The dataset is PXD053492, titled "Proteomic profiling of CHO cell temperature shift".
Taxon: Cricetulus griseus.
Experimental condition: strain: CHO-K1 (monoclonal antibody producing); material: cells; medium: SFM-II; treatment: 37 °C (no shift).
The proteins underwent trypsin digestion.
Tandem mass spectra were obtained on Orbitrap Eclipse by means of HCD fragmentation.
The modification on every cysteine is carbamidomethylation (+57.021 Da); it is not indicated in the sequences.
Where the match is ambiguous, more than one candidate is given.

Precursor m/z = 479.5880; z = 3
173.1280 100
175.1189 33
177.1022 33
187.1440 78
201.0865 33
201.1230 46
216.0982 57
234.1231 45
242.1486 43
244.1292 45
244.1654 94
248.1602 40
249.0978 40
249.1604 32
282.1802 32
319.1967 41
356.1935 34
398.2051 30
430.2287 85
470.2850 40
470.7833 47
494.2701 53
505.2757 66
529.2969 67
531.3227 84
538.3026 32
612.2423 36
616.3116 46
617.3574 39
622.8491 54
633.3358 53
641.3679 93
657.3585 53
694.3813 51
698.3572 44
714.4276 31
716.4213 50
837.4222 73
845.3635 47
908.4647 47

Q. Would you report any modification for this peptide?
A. The answer is no.

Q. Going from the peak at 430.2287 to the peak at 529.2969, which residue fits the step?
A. The separation is 99.0682, consistent with valine (V) at residue mass 99.0684.

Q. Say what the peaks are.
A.
y2 +TK: 248.1602
y3 +A: 319.1967
y4 +W: 505.2757
y5 +Q: 633.3358
y7 +GF: 837.4222
y8 +A: 908.4647
b2 +KD: 244.1292
b4 +SV: 430.2287
b5 +V: 529.2969
b7 +AG: 657.3585
y5-NH3: 616.3116

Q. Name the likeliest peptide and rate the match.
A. {"KDSVVAGFQWATK": "99%"}

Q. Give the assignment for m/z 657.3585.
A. m/z 657.3585 represents b7, namely the first 7 residues (KDSVVAG), charge 1+.

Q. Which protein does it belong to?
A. Elongation factor 2 (EEF2, P09445), residues 676 to 688; the same sequence is also encoded elsewhere (other genes: 3).